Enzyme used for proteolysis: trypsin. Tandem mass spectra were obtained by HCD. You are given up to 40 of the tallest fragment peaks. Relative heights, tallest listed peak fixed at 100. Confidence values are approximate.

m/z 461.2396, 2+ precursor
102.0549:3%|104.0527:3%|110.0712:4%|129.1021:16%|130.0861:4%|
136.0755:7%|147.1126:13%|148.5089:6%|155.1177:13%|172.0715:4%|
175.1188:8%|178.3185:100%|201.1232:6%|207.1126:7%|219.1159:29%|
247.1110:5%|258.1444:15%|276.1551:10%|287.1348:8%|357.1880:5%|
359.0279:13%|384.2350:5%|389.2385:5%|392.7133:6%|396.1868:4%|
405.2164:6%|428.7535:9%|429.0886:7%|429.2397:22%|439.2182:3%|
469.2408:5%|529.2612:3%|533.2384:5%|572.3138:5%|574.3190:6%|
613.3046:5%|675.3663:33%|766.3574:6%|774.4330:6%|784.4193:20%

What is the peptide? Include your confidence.
M[+15.9949]VTNAIEK
ID confidence: 99%

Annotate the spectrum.
102.0549  immonium E
104.0527  immonium M
129.1021  y1-H2O
130.0861  y1-NH3
147.1126  y1
219.1159  a2
247.1110  b2
258.1444  y2-H2O
276.1551  y2
287.1348  int TNA
389.2385  y3
429.2397  precursor-CH4SO²⁺
469.2408  b5-CH4SO
533.2384  b5
574.3190  y5
675.3663  y6
774.4330  y7